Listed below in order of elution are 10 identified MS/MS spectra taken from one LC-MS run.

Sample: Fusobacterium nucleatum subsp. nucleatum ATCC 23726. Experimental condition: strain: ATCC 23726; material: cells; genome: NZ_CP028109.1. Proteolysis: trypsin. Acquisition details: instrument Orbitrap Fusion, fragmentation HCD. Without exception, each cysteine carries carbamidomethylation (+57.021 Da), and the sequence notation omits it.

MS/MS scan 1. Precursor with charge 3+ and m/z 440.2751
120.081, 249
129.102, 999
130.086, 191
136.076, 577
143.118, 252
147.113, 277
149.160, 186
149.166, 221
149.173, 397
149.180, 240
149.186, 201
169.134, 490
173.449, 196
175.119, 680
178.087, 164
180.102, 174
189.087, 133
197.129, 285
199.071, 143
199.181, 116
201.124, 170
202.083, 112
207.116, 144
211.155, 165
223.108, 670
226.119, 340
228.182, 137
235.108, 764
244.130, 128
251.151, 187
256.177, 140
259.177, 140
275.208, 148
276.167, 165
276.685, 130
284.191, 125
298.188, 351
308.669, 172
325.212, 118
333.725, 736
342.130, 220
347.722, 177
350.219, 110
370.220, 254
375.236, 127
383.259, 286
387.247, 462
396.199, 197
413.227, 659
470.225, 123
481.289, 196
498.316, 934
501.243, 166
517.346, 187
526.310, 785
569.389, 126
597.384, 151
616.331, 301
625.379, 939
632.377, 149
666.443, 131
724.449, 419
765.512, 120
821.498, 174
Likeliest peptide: RVNKPVVIHTR
Estimated probability: 0.99
Alternative assignments: none found
Precursor mass error: +3.1 ppm | Matched intensity: 36% | Observed mass: 1317.803 Da
Interpreted peaks:
* 120.081 = b2-NH3^2
* 175.119 = y1
* 207.116 = y3^2
* 228.182 = a2
* 256.177 = b2
* 276.167 = y2
* 298.188 = b5^2
* 347.722 = b6^2
* 350.219 = internal VIH
* 370.220 = b3
* 396.199 = y3-NH3
* 413.227 = y3
* 481.289 = b4-NH3
* 498.316 = b4
* 526.310 = y4
* 625.379 = y5
* 724.449 = y6
* 821.498 = y7

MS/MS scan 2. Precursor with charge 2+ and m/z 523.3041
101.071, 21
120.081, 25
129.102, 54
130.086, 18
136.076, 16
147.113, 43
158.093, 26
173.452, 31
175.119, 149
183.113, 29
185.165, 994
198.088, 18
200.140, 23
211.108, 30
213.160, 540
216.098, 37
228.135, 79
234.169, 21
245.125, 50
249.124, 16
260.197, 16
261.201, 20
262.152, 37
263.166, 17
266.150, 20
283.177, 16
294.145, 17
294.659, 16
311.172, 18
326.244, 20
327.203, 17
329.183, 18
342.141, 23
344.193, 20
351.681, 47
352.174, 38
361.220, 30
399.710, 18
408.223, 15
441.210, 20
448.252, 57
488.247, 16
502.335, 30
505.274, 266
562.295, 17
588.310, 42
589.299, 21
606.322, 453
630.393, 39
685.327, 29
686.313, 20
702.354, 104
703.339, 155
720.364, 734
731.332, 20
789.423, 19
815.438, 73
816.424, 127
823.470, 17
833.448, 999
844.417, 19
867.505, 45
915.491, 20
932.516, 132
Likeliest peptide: IVINTGSVSR
Estimated probability: 0.99
Alternative assignments: none found
Precursor mass error: +0.8 ppm | Matched intensity: 88% | Observed mass: 1044.594 Da
Interpreted peaks:
* 158.093 = y1-NH3
* 175.119 = y1
* 185.165 = a2
* 198.088 = internal NT-H2O
* 200.140 = internal IN-CO
* 213.160 = b2
* 216.098 = internal NT
* 228.135 = internal IN
* 245.125 = y2-NH3
* 262.152 = y2
* 294.659 = y6-H2O^2
* 311.172 = internal INT-H2O
* 326.244 = b3
* 327.203 = internal VIN
* 329.183 = internal INT
* 344.193 = y3-NH3
* 351.681 = y7-H2O^2
* 352.174 = y7-NH3^2
* 361.220 = y3
* 408.223 = y8-H2O^2
* 448.252 = y4
* 488.247 = y5-NH3
* 505.274 = y5
* 588.310 = y6-H2O
* 589.299 = y6-NH3
* 606.322 = y6
* 702.354 = y7-H2O
* 703.339 = y7-NH3
* 720.364 = y7
* 815.438 = y8-H2O
* 816.424 = y8-NH3
* 833.448 = y8
* 915.491 = y9-NH3
* 932.516 = y9

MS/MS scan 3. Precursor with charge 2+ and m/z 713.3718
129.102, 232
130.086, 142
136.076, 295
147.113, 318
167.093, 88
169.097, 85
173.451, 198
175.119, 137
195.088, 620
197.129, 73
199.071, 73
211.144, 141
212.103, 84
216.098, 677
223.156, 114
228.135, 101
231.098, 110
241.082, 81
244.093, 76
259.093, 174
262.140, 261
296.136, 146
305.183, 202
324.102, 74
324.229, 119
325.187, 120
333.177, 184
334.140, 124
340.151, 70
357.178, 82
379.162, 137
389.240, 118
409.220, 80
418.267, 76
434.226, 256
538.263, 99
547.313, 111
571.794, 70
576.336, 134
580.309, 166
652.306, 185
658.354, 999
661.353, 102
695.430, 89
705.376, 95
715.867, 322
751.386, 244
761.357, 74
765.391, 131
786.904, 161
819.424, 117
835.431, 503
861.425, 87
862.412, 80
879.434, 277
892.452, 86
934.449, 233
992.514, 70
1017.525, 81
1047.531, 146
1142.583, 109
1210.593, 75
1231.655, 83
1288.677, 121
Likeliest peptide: HGTIENLNITADK
Estimated probability: 0.99
Alternative assignments: none found
Precursor mass error: +2.2 ppm | Matched intensity: 35% | Observed mass: 1424.729 Da
Interpreted peaks:
* 129.102 = y1-H2O
* 130.086 = y1-NH3
* 147.113 = y1
* 167.093 = a2
* 195.088 = b2
* 262.140 = y2
* 296.136 = b3
* 333.177 = y3
* 357.178 = internal IEN
* 409.220 = b4
* 434.226 = y4
* 538.263 = b5
* 547.313 = y5
* 652.306 = b6
* 661.353 = y6
* 765.391 = b7
* 861.425 = b8-H2O
* 862.412 = b8-NH3
* 879.434 = b8
* 992.514 = b9
* 1017.525 = y9
* 1231.655 = y11
* 1288.677 = y12
Looks chimeric with: TNYLDNEGTISAK [z=2] - b2 216.098, y3 305.183, b3 379.162, y4 418.267, y6 576.336, y7 705.376, y8 819.424, y9 934.449, y10 1047.531, y11 1210.593

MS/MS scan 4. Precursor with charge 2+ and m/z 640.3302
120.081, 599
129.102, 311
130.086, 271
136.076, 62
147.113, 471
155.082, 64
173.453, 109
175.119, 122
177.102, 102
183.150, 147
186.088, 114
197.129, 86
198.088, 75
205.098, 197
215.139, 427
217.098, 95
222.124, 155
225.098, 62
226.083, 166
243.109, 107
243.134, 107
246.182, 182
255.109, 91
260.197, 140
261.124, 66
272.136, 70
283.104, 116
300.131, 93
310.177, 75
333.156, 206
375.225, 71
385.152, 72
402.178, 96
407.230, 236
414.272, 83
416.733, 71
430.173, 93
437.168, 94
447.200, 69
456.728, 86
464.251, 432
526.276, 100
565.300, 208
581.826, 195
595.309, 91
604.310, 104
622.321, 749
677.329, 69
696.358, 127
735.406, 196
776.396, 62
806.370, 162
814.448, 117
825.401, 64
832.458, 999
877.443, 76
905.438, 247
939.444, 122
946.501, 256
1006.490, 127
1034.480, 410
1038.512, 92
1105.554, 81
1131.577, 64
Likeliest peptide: LDDRYIEEVK
Estimated probability: 0.90
Alternative assignments: none found
Precursor mass error: +0.2 ppm | Matched intensity: 22% | Observed mass: 1278.646 Da
Interpreted peaks:
* 129.102 = y1-H2O
* 130.086 = y1-NH3
* 136.076 = imm(Y)
* 147.113 = y1
* 246.182 = y2
* 375.225 = y3
* 526.276 = y8^2
* 776.396 = b6
* 877.443 = a7
* 905.438 = b7
* 1006.490 = a8
* 1034.480 = b8
Looks chimeric with: FGQNPIGTGPYK [z=2] - b2 205.098, y2 310.177, b3 333.156, y3 407.230, b4 447.200, y4 464.251, y5 565.300, y6 622.321, y7 735.406, y8 832.458, y9 946.501, y11 1131.577

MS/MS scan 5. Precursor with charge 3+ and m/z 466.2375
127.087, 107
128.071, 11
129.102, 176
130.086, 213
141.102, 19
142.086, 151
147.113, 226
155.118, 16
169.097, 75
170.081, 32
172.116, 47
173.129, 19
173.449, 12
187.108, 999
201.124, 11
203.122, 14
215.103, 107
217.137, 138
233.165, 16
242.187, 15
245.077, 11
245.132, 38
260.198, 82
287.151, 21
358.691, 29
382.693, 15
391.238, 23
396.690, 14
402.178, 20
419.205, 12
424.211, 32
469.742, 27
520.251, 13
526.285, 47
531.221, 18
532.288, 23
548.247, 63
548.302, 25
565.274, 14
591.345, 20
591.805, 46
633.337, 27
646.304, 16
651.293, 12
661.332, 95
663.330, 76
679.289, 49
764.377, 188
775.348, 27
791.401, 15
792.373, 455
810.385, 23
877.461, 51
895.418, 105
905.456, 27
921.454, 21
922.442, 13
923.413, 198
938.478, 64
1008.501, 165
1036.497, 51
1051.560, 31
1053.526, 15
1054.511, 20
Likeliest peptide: DVMLFRDEMLK
Estimated probability: 0.99
Alternative assignments: none found
Precursor mass error: +1.2 ppm | Matched intensity: 50% | Observed mass: 1395.691 Da
Interpreted peaks:
* 129.102 = y1-H2O
* 130.086 = y1-NH3
* 147.113 = y1
* 187.108 = a2
* 215.103 = b2
* 217.137 = internal ML-CO
* 242.187 = y2-H2O
* 245.077 = internal DE
* 245.132 = internal ML
* 260.198 = y2
* 391.238 = y3
* 419.205 = internal FRD
* 469.742 = y7^2
* 526.285 = y8^2
* 532.288 = internal LFRD
* 548.247 = internal FRDE
* 548.302 = internal MLFR
* 591.805 = y9^2
* 921.454 = y7-NH3
* 938.478 = y7
* 1051.560 = y8

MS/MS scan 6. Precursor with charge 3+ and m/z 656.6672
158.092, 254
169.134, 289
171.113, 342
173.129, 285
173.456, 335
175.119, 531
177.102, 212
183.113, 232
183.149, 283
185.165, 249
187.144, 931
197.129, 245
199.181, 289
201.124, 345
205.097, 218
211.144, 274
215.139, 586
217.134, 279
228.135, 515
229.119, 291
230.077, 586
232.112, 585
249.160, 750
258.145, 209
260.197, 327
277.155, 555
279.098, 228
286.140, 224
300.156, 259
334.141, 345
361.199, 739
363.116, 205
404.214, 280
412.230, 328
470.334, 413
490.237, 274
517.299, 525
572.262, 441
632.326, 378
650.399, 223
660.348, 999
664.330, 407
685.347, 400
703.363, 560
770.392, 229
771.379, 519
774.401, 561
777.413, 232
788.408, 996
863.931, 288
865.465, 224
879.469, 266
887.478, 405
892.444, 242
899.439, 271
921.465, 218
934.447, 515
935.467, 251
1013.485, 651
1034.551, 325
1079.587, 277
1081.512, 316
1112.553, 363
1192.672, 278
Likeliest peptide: KLNFMGNEFVQGLEWR
Estimated probability: 0.90
Alternative assignments: none found
Precursor mass error: +3.8 ppm | Matched intensity: 26% | Observed mass: 1966.980 Da
Interpreted peaks:
* 158.092 = y1-NH3
* 175.119 = y1
* 300.156 = internal GLE
* 361.199 = y2
* 490.237 = y3
* 660.348 = y5
* 770.392 = y6-H2O
* 771.379 = y6-NH3
* 788.408 = y6
* 887.478 = y7
* 934.447 = b8
* 1034.551 = y8
* 1081.512 = b9

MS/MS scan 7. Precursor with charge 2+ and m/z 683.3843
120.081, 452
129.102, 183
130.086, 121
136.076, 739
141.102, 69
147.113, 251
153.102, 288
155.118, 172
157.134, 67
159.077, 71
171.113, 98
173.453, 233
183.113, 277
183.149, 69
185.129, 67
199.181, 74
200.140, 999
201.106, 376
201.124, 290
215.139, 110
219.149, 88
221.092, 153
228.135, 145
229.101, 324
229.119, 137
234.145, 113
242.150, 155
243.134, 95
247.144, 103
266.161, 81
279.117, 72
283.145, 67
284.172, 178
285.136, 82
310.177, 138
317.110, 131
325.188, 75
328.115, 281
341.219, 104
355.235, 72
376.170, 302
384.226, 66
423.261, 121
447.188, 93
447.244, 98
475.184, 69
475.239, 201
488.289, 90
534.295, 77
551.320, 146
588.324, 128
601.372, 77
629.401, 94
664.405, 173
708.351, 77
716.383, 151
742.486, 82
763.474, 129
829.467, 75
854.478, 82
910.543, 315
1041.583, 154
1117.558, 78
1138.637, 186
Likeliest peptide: NLPMFVLQLYK
Estimated probability: 0.99
Alternative assignments: none found
Precursor mass error: +1.0 ppm | Matched intensity: 51% | Observed mass: 1364.754 Da
Interpreted peaks:
* 120.081 = imm(F)
* 129.102 = y1-H2O
* 130.086 = y1-NH3
* 136.076 = imm(Y)
* 147.113 = y1
* 200.140 = a2
* 228.135 = b2
* 310.177 = y2
* 325.188 = b3
* 341.219 = internal VLQ
* 355.235 = internal LQL
* 376.170 = internal PMF
* 423.261 = y3
* 475.239 = internal PMFV
* 488.289 = internal FVLQ
* 534.295 = y4-NH3
* 551.320 = y4
* 588.324 = internal PMFVL
* 664.405 = y5
* 716.383 = internal PMFVLQ
* 763.474 = y6
* 910.543 = y7
* 1041.583 = y8
* 1138.637 = y9

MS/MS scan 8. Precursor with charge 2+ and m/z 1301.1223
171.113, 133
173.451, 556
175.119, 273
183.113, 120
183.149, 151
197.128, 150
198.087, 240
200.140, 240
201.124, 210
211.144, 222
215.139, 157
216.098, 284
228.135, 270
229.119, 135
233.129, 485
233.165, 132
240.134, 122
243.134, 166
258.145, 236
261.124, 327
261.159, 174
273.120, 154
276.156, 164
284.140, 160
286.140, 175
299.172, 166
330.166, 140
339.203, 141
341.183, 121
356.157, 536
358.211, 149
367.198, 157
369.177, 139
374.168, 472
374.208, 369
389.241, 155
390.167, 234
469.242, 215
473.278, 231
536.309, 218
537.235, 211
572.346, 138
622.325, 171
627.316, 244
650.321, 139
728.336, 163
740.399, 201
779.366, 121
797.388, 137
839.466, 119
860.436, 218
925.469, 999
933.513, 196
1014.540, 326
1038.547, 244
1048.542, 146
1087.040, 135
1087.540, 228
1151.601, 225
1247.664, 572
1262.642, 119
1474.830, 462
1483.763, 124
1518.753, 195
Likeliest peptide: SANTIDFMTATWSHLPYEFLEK
Estimated probability: 0.90
Alternative assignments: none found
Precursor mass error: +1.7 ppm | Matched intensity: 32% | Observed mass: 2600.230 Da
Interpreted peaks:
* 258.145 = y2-H2O
* 273.120 = b3
* 276.156 = y2
* 330.166 = internal TID
* 356.157 = b4-H2O
* 374.168 = b4
* 374.208 = internal LPY
* 389.241 = y3
* 390.167 = internal PYE
* 469.242 = b5-H2O
* 536.309 = y4
* 537.235 = internal PYEF
* 650.321 = internal PYEFL
* 779.366 = internal PYEFLE
* 925.469 = y7
* 1038.547 = y8
* 1262.642 = y10

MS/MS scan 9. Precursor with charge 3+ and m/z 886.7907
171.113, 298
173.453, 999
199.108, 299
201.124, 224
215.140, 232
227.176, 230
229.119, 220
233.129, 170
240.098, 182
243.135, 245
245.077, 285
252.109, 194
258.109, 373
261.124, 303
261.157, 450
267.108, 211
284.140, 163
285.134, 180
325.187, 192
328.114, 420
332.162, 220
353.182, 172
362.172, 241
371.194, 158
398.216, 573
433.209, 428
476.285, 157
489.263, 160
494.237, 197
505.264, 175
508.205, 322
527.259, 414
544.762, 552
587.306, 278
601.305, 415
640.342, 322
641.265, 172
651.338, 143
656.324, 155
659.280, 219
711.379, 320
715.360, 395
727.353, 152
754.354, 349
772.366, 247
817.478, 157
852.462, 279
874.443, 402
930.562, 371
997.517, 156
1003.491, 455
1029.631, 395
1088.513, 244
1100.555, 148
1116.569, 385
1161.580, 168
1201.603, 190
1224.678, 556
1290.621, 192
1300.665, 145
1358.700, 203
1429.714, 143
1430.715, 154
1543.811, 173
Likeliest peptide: TPYAIAYHGNIVEILEYAIEHNK
Estimated probability: 0.99
Alternative assignments: none found
Precursor mass error: +0.5 ppm | Matched intensity: 42% | Observed mass: 2657.350 Da
Interpreted peaks:
* 171.113 = a2
* 199.108 = b2
* 261.157 = y2
* 332.162 = internal PYA
* 362.172 = b3
* 398.216 = y3
* 433.209 = b4
* 494.237 = internal IEHN
* 527.259 = y4
* 544.762 = b10^2
* 601.305 = b11^2
* 640.342 = y5
* 711.379 = y6
* 715.360 = b13^2
* 874.443 = y7
* 1003.491 = y8
* 1088.513 = b10
* 1116.569 = y9
* 1201.603 = b11
* 1300.665 = b12
* 1358.700 = y11
* 1429.714 = b13
* 1430.715 = b13 M+1

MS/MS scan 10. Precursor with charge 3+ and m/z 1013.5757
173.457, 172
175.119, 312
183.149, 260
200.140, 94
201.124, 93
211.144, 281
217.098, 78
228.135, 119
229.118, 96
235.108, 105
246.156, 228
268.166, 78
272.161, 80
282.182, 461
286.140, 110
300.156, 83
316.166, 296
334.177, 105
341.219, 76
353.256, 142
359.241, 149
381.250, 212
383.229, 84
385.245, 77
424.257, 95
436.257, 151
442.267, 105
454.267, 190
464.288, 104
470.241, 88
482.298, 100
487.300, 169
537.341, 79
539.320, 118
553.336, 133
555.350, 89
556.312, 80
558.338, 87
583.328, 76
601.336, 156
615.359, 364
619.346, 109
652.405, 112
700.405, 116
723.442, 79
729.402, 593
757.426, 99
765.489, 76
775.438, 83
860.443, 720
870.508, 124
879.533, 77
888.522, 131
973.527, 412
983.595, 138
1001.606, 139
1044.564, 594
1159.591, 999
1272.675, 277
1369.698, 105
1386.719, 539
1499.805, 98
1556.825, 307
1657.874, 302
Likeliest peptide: FSVLTAVGLLPIAVTGINIDALMNGAQIAR
Estimated probability: 0.99
Alternative assignments: none found
Precursor mass error: +1.8 ppm | Matched intensity: 83% | Observed mass: 3037.705 Da
Interpreted peaks:
* 175.119 = y1
* 183.149 = internal LP-CO
* 200.140 = internal IN-CO
* 201.124 = internal VT
* 211.144 = internal LP
* 217.098 = b2-H2O
* 228.135 = internal IN
* 229.118 = internal ID
* 235.108 = b2
* 246.156 = y2
* 272.161 = internal TAV
* 282.182 = internal PIA
* 300.156 = internal IDA
* 316.166 = b3-H2O
* 334.177 = b3
* 341.219 = internal INI
* 359.241 = y3
* 381.250 = internal GLLP
* 385.245 = internal VLTA
* 482.298 = internal PIAVT
* 487.300 = y4
* 539.320 = internal PIAVTG
* 558.338 = y5
* 601.336 = b6-H2O
* 615.359 = y6
* 619.346 = b6
* 700.405 = b7-H2O
* 729.402 = y7
* 757.426 = b8-H2O
* 775.438 = b8
* 860.443 = y8
* 870.508 = b9-H2O
* 888.522 = b9
* 973.527 = y9
* 983.595 = b10-H2O
* 1001.606 = b10
* 1044.564 = y10
* 1159.591 = y11
* 1272.675 = y12
* 1369.698 = y13-NH3
* 1386.719 = y13
* 1499.805 = y14
* 1556.825 = y15
* 1657.874 = y16